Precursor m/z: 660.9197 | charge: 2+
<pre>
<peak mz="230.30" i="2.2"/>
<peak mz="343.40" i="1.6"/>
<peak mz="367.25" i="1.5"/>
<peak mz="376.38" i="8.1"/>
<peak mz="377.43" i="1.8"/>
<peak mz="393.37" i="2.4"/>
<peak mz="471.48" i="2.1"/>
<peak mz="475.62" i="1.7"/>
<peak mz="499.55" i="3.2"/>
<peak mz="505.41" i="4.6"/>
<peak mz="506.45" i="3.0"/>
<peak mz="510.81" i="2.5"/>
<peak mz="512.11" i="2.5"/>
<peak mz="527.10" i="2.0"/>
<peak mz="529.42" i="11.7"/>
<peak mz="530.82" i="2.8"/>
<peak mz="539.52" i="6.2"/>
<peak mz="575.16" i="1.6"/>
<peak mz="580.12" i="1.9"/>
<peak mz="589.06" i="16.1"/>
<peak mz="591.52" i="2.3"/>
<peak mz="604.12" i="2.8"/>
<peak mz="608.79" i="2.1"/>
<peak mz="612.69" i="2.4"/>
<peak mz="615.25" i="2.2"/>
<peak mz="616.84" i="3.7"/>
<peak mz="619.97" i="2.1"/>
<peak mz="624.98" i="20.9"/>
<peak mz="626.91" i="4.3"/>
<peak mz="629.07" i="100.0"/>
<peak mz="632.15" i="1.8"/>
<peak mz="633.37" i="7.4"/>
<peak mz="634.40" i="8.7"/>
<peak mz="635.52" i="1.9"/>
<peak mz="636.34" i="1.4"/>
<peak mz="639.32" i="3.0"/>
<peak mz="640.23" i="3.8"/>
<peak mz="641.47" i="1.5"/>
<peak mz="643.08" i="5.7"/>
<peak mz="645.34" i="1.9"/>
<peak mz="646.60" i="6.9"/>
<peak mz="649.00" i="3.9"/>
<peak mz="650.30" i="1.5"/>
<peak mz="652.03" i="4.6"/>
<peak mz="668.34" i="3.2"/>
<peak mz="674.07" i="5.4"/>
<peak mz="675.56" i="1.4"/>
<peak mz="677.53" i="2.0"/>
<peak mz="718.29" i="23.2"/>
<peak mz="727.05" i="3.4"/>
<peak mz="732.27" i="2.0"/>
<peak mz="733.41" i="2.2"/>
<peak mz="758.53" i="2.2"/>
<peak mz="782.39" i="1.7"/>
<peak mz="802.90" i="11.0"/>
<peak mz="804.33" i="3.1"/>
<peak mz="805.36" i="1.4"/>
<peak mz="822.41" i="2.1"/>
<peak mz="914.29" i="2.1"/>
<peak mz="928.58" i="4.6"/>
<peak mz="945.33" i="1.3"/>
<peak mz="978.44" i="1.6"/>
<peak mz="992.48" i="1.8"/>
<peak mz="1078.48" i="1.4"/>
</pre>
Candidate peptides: {"(+229.16)-IGVM(+15.99)SLVK(+229.16)": "90%"}
PTMs: a TMT 6/10/11-plex tag on the N-terminus, oxidation on M4 and a TMT 6/10/11-plex tag on K8
Elemental formula: C54[13C]8H111N11[15N]2O15S
Theoretical neutral mass: 1319.8252 Da
Error: -0.3 ppm
Share of listed intensity explained: 8%
Cleavages seen: 4 of 7
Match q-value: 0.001
Taxon: Homo sapiens
Annotated peaks:
<pre>
<peak mz="230.30" i="2.2"/> "?"
<peak mz="343.40" i="1.6"/> "?"
<peak mz="367.25" i="1.5"/> "?"
<peak mz="376.38" i="8.1"/> "y1"
<peak mz="377.43" i="1.8"/> "y1 13C"
<peak mz="393.37" i="2.4"/> "?"
<peak mz="471.48" i="2.1"/> "a3"
<peak mz="475.62" i="1.7"/> "?"
<peak mz="499.55" i="3.2"/> "b3"
<peak mz="505.41" i="4.6"/> "?"
<peak mz="506.45" i="3.0"/> "?"
<peak mz="510.81" i="2.5"/> "?"
<peak mz="512.11" i="2.5"/> "?"
<peak mz="527.10" i="2.0"/> "?"
<peak mz="529.42" i="11.7"/> "?"
<peak mz="530.82" i="2.8"/> "?"
<peak mz="539.52" i="6.2"/> "?"
<peak mz="575.16" i="1.6"/> "?"
<peak mz="580.12" i="1.9"/> "?"
<peak mz="589.06" i="16.1"/> "?"
<peak mz="591.52" i="2.3"/> "?"
<peak mz="604.12" i="2.8"/> "?"
<peak mz="608.79" i="2.1"/> "?"
<peak mz="612.69" i="2.4"/> "?"
<peak mz="615.25" i="2.2"/> "?"
<peak mz="616.84" i="3.7"/> "?"
<peak mz="619.97" i="2.1"/> "?"
<peak mz="624.98" i="20.9"/> "?"
<peak mz="626.91" i="4.3"/> "?"
<peak mz="629.07" i="100.0"/> "?"
<peak mz="632.15" i="1.8"/> "?"
<peak mz="633.37" i="7.4"/> "?"
<peak mz="634.40" i="8.7"/> "?"
<peak mz="635.52" i="1.9"/> "?"
<peak mz="636.34" i="1.4"/> "?"
<peak mz="639.32" i="3.0"/> "?"
<peak mz="640.23" i="3.8"/> "?"
<peak mz="641.47" i="1.5"/> "?"
<peak mz="643.08" i="5.7"/> "?"
<peak mz="645.34" i="1.9"/> "?"
<peak mz="646.60" i="6.9"/> "b4"
<peak mz="649.00" i="3.9"/> "?"
<peak mz="650.30" i="1.5"/> "?"
<peak mz="652.03" i="4.6"/> "precursor-H2O²⁺"
<peak mz="668.34" i="3.2"/> "?"
<peak mz="674.07" i="5.4"/> "?"
<peak mz="675.56" i="1.4"/> "?"
<peak mz="677.53" i="2.0"/> "?"
<peak mz="718.29" i="23.2"/> "?"
<peak mz="727.05" i="3.4"/> "?"
<peak mz="732.27" i="2.0"/> "?"
<peak mz="733.41" i="2.2"/> "b5"
<peak mz="758.53" i="2.2"/> "?"
<peak mz="782.39" i="1.7"/> "?"
<peak mz="802.90" i="11.0"/> "?"
<peak mz="804.33" i="3.1"/> "?"
<peak mz="805.36" i="1.4"/> "?"
<peak mz="822.41" i="2.1"/> "?"
<peak mz="914.29" i="2.1"/> "?"
<peak mz="928.58" i="4.6"/> "?"
<peak mz="945.33" i="1.3"/> "?"
<peak mz="978.44" i="1.6"/> "?"
<peak mz="992.48" i="1.8"/> "?"
<peak mz="1078.48" i="1.4"/> "?"
</pre>

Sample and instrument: Sample species: Homo sapiens. Sample details: run type: fraction series; material: hiPSC-derived pancreatic endocrine cells and adult pancreatic islets (mixed in TMT pool); extract: basic pH reversed-phase peptide fraction. Proteins were subjected to digestion with trypsin. Acquisition details: instrument Orbitrap Fusion, fragmentation CID. Low-resolution MS/MS; allow 0.5 m/z on fragment masses.